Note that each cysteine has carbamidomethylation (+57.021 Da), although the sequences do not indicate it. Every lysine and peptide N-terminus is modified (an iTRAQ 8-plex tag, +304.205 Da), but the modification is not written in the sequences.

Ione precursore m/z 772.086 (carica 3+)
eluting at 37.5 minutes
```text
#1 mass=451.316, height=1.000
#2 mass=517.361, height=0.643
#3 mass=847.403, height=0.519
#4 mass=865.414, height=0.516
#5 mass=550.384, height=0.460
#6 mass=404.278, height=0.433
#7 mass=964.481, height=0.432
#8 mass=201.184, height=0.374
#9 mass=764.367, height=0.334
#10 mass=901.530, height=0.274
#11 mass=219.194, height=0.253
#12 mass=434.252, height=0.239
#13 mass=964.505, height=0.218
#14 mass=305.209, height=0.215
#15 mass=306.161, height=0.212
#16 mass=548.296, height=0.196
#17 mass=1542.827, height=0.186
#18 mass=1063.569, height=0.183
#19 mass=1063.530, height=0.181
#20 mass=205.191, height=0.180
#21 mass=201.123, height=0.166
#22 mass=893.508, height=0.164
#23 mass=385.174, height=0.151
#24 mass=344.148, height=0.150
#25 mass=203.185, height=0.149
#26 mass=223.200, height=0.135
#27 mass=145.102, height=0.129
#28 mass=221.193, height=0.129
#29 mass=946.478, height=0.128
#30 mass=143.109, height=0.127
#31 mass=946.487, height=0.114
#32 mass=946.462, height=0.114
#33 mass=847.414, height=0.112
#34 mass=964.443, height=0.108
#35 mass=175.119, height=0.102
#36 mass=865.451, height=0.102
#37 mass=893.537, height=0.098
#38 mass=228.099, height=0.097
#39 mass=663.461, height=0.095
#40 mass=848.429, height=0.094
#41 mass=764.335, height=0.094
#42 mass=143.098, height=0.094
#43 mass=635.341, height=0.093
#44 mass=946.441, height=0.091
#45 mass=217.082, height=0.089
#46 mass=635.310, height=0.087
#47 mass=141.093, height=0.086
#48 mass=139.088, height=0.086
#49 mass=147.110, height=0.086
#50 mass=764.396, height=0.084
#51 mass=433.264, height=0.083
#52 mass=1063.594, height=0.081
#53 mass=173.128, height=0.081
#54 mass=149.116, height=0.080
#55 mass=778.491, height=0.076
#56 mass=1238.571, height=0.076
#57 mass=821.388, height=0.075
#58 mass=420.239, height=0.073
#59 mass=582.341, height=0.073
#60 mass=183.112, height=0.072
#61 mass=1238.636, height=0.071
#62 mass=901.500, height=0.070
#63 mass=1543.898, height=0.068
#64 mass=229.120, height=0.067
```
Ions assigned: 451.32: y1 +K; 550.38: y2 +V; 663.46: y3 +L; 778.49: y4 +D; 893.51: y5 +D; 434.25: b1 +E; 548.30: b2 +N; 764.37: b4 +SE; 865.41: b5 +T; 964.48: b6 +V; 847.41: b5-H2O; 946.48: b6-H2O; 305.21: tag ion
Best match: ENSETVVTGSLDDLVK (confidence 99%)
Elemental formula: C85[13C]14H168N24[15N]2O36 | Intensity explained: 35% | Source protein: Superkiller complex protein 8 (WDR61, A0ABI7Z344) | Residues: 114-129 | Protein's organism: Felis catus

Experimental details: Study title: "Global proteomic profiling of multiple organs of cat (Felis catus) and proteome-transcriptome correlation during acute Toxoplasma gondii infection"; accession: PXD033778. The sample is from Felis catus. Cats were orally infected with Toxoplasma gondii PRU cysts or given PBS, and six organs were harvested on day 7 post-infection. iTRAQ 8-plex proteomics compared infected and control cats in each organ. Sample conditions: time: 7 days post-infection. Digestion enzyme: trypsin. Measured on TripleTOF 5600.